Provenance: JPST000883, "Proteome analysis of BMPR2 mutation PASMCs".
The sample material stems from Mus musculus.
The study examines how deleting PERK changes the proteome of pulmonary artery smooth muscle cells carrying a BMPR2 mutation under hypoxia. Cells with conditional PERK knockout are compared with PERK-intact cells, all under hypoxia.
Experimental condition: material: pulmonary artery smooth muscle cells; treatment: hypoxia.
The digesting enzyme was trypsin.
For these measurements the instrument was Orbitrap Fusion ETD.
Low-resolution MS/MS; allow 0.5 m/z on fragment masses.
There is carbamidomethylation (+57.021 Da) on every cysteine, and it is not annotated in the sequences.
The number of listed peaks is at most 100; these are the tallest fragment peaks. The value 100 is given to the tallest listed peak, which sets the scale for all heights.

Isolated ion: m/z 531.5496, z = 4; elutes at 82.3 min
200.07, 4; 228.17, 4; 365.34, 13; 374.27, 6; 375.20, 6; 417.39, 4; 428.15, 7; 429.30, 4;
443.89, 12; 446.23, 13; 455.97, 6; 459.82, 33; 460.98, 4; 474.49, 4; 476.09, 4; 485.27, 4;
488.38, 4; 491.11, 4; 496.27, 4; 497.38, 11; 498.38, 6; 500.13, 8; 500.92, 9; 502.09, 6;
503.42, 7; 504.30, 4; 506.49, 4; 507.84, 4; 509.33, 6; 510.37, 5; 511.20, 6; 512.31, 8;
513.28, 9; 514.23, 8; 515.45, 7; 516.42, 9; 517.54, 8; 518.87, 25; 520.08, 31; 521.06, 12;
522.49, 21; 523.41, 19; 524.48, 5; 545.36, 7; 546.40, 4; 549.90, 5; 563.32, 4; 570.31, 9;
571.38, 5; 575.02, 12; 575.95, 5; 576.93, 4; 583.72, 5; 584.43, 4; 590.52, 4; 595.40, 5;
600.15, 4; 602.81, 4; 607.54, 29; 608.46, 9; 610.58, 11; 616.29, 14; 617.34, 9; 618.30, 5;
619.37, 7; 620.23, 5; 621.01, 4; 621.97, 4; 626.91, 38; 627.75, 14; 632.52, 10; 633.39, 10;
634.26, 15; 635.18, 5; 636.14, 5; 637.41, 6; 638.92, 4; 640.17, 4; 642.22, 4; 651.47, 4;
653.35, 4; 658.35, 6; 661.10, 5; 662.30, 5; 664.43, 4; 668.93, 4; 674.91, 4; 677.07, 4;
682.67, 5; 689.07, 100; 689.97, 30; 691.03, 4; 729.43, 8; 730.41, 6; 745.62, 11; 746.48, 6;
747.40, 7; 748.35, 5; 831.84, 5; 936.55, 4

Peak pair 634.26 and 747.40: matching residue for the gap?
Gap: 113.14 | Match: leucine or isoleucine (L/I) | Residue mass: 113.08

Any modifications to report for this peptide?
Negative.

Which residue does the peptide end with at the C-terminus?
It is lysine (K).

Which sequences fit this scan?
NLSFATIYDVLSTKPVLNK, probability 98%

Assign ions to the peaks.
228.17 b2
374.27 y3
443.89 y8^2
459.82 y12^3
497.38 y13^3
500.13 y9^2
513.28 b9^2
570.31 y5
607.54 y11^2
610.58 b11-H2O^2
616.29 b6-H2O
626.91 y17-H2O^3
634.26 b6
635.18 b6+i
689.07 y12^2
729.43 b7-H2O
745.62 y13^2
747.40 b7